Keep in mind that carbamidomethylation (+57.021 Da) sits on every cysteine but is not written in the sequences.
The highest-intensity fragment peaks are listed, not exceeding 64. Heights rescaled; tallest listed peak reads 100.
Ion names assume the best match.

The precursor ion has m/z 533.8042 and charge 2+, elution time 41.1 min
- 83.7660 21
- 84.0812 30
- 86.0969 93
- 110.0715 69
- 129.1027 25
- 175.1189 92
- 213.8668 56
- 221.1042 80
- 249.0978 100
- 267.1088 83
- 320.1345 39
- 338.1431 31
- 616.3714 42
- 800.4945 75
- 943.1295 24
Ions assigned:
86.10	imm(L/I)
110.07	imm(H)
175.12	y1
249.10	b2-H2O
267.11	b2
320.13	b3-H2O
338.14	b3
616.37	y5
800.49	y7
Call: EHAILQSLR - confident
Mods: none | Calculated monoisotopic mass: 1065.5931 Da | Error: +0.7 ppm | Bond coverage: 4 of 8 | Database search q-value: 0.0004 | Observed mass: 1065.594 Da | Order not fixed by the main ion series: E1-H2, L5-L8

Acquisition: Sampled organism(s): Microbacterium sp. LEw-1055. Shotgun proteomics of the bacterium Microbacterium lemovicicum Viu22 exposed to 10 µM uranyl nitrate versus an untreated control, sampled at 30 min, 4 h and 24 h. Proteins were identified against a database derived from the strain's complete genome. Conditions of this sample: strain: Viu22. Enzyme: trypsin. Mass spectrometer: Q Exactive HF.